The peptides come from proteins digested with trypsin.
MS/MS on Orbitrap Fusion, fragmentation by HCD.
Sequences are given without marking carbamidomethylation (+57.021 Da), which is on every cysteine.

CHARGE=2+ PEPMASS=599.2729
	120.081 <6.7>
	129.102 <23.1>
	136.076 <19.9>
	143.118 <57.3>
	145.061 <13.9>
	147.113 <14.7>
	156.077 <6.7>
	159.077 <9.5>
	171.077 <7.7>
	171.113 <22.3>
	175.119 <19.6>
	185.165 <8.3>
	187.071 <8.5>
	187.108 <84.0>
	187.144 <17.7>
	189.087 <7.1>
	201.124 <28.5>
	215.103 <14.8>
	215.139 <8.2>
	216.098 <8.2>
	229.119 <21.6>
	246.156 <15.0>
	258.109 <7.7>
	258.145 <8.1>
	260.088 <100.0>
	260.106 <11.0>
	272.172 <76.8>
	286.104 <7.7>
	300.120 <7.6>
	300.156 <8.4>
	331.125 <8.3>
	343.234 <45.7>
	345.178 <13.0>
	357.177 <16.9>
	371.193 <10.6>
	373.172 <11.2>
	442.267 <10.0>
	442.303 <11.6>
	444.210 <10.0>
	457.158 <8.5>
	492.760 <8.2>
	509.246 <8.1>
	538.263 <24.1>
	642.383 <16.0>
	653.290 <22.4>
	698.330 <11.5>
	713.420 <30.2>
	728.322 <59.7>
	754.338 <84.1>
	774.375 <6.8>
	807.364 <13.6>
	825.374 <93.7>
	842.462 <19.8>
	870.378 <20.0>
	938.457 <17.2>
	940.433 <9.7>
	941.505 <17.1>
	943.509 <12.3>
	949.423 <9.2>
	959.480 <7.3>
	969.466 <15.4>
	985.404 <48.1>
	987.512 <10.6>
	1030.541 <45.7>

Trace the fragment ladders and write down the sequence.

The neutral mass is 1196.531 Da for the 2+ precursor at m/z 599.2729.

y ladder (C-terminus first), start = water + proton (19.018):
y1 175.119: +156.101 = R
y2 246.156: +71.037 = A
y4 538.263: +292.107 = a gap that may be E + Y (this step gives no order)
y5 653.290: +115.027 = D
y6 754.338: +101.048 = T
y7 825.374: +71.036 = A
y8 938.457: +113.083 = L/I
From the last y ion up to MH+: 259.08 = a gap that may be C(+57.02) + V, or M + Q (this step gives no order)

b series from the N-terminal end, starting value H+ (1.007):
b2 145.061: +144.054 = a gap that may be G + S (this step gives no order)
b3 260.088: +115.027 = D
b4 373.172: +113.084 = L/I
b5 444.210: +71.038 = A

What the steps support is [gap 144.054]DLATD[gap 292.107]AR; they leave the rest open. I and L are not distinguished.

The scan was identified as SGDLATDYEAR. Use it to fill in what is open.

Gap 144.054 -> SG (144.053)
Gap 292.107 -> YE (292.106)
Its calculated mass is 1196.531 Da, and the precursor gives 1196.531.

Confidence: near certain
Peak annotations: 260.088 b(3); 825.374 y(7); 754.338 y(6); 538.263 y(4); 653.290 y(5); 136.076 imm. Y; 175.119 y(1); 938.457 y(8); 357.177 int. GDLA; 246.156 y(2); 145.061 b(2); 807.364 y(7)-H2O; 345.178 a(4); 373.172 b(4); 444.210 b(5); 300.156 int. DLA